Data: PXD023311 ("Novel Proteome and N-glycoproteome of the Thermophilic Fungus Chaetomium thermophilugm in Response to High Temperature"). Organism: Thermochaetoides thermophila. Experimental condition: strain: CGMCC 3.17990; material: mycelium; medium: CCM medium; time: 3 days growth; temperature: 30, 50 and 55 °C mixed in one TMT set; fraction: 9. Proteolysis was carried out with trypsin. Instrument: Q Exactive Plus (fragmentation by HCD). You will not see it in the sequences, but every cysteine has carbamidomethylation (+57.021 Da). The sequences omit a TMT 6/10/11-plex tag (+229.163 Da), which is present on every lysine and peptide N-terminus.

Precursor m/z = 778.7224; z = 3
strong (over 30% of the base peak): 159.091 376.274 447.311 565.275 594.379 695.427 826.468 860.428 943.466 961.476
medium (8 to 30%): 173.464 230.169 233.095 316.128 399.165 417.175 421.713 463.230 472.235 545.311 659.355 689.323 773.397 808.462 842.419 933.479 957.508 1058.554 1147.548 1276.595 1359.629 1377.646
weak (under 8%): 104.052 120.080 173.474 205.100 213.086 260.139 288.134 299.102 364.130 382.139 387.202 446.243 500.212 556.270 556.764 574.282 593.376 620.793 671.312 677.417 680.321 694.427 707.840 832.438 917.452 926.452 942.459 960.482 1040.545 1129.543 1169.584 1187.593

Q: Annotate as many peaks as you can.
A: y(1) +K 376.274; y(2) +A 447.311; y(3) +F 594.379; y(4) +T 695.427; y(5) +M 826.468; y(6) +M 957.508; y(7) +T 1058.554; y(8) +E 1187.593; b(2) +DT 446.243; b(3) +V 545.311; b(4) +N 659.355; b(5) +N 773.397; b(6) +S 860.428; b(7) +T 961.476; b(8) +W 1147.548; b(9) +E 1276.595; b(10) +T 1377.646; y(4)-H2O 677.417; y(5)-H2O 808.462; y(7)-H2O 1040.545; y(8)-H2O 1169.584; b(6)-H2O 842.419; b(7)-H2O 943.466; b(8)-H2O 1129.543; b(10)-H2O 1359.629; a(6) 832.438; a(7) 933.479; int TM-CO 205.100; int TM 233.095; int TW-CO 260.139; int TW 288.134; int WE 316.128; int TWE-H2O 399.165; int TWE 417.175; immonium M 104.052; immonium F 120.080; immonium W 159.091; tag ion 230.169

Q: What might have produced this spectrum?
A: DTVNNSTWETMMTFAK
Conf.: firm, 99%

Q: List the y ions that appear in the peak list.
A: y1, y2, y3, y4, y5, y6, y7 and y8.

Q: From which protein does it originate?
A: Trehalose synthase-like protein (CTHT_0019540, G0S338, Chaetomium thermophilum), residues 519 to 534.